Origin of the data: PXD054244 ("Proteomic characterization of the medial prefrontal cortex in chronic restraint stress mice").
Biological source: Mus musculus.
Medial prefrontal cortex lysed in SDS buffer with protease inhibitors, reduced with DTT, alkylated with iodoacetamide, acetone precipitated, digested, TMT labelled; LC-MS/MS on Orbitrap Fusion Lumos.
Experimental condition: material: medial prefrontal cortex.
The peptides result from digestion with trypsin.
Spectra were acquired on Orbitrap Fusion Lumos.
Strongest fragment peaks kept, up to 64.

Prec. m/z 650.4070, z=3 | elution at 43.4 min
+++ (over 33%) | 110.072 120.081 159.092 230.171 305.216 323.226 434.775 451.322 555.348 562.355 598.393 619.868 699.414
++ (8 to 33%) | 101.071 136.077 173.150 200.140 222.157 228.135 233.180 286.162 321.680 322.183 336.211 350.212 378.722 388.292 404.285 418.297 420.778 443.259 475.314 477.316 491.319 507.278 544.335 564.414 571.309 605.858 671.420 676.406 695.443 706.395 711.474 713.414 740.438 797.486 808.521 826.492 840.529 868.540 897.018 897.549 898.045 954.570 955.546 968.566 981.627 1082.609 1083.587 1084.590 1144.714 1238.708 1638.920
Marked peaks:
y1	451.32
y2	598.39
y3	711.47
y4	840.53
b1	404.29
b5 2+	555.35
b6 2+	619.87
b7 2+	676.41
immonium F	120.08
whole tag	305.22
Peptide: (tmtpro)-VGDK(tmtpro)TELFK(tmtpro) 95%
PTMs: a TMTpro tag on the N-terminus, a TMTpro tag on K4 and a TMTpro tag on K9; Monoisotopic mass: 1948.1815 Da; Species: Mus musculus; Order taken from the database: G2-T5